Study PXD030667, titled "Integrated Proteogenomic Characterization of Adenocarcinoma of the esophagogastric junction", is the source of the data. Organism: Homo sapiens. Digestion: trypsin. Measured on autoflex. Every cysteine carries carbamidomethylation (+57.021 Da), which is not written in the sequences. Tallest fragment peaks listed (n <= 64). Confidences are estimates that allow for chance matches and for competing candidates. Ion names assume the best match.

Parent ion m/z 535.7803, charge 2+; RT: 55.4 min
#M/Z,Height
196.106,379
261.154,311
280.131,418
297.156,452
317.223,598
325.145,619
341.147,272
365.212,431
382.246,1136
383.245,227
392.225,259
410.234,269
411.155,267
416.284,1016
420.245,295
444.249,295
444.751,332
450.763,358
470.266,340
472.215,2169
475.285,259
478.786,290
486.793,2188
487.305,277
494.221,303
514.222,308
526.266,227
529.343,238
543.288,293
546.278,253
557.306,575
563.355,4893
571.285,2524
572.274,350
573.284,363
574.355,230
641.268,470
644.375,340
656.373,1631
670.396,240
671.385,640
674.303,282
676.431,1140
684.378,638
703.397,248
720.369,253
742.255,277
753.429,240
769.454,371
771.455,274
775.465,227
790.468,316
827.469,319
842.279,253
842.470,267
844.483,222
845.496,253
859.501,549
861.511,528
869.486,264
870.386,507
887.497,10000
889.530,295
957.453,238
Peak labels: 297.156 (b3-98) | 317.223 (y3) | 410.234 (b4-98) | 416.284 (y4) | 486.793 (prec-98^2) | 557.306 (b5-98) | 563.355 (y5) | 656.373 (b6-98) | 676.431 (y6) | 769.454 (b7-98) | 790.468 (y7) | 859.501 (y8-98)
Proposed peptide: LS(+79.97)NIFVIGK, probability 0.99
Modified residues: phosphorylation on S2; Error: -10.5 ppm; Share of listed intensity explained: 31%; Bond coverage: 5 of 8; Taxon: Homo sapiens; Precursor neutral mass: 1069.546 Da; Order not fixed by the main ion series: L1-S2, I7-K9